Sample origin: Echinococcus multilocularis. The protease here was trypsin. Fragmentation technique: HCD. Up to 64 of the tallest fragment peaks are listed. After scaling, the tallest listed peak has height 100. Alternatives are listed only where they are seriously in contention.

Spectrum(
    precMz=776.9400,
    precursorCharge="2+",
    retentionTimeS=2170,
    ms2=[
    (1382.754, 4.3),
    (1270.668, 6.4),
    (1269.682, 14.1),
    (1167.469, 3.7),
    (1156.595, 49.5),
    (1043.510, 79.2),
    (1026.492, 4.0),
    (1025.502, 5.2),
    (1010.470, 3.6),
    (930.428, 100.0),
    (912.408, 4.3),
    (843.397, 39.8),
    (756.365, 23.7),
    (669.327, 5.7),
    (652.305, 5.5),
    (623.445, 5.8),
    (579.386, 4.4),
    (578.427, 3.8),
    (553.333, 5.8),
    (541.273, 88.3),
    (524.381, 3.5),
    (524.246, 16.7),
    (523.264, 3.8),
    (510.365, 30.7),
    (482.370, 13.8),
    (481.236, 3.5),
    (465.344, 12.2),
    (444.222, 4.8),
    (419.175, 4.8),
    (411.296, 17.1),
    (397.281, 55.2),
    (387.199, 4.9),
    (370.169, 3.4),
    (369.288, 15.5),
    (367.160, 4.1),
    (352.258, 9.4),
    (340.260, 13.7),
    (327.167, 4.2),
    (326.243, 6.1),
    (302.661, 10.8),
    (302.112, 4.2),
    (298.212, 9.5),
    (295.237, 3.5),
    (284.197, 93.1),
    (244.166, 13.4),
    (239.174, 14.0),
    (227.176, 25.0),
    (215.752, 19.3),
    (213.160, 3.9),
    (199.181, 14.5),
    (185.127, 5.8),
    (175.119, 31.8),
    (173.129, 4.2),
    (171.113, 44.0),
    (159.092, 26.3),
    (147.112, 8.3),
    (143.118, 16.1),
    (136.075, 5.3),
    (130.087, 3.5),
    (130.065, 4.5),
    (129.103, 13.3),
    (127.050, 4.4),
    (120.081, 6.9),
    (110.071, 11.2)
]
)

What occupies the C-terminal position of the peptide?
Arginine (R).

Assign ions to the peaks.
y1 +R at 175.12 | y3 +PD at 387.20 | y4 +G at 444.22 | y5 +P at 541.27 | y6 +Q at 669.33 | y7 +S at 756.37 | y8 +S at 843.40 | y9 +S at 930.43 | y10 +L at 1043.51 | y11 +L at 1156.60 | y12 +L at 1269.68 | y13 +L at 1382.75 | b2 +AV at 171.11 | b3 +L at 284.20 | b4 +L at 397.28 | b5 +L at 510.37 | b6 +L at 623.45 | y3-NH3 at 370.17 | y5-H2O at 523.26 | y5-NH3 at 524.25 | y6-NH3 at 652.31 | y9-H2O at 912.41 | y10-H2O at 1025.50 | y10-NH3 at 1026.49 | a2 at 143.12 | a4 at 369.29 | a5 at 482.37 | internal LL-CO at 199.18 | internal VL at 213.16 | internal LL at 227.18 | internal VLL at 326.24 | internal LLL at 340.26 | internal PGPD at 367.16

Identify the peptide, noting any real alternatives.
AVLLLLSSSQPGPDR
ID confidence: firm

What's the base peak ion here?
The m/z 930.428 peak is y9, meaning the last 9 residues (SSSQPGPDR), charge 1+.

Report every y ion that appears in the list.
y1, y3, y4, y5, y6, y7, y8, y9, y10, y11, y12 and y13.

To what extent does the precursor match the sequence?
Theoretical m/z 776.9383; mass error +2.2 ppm.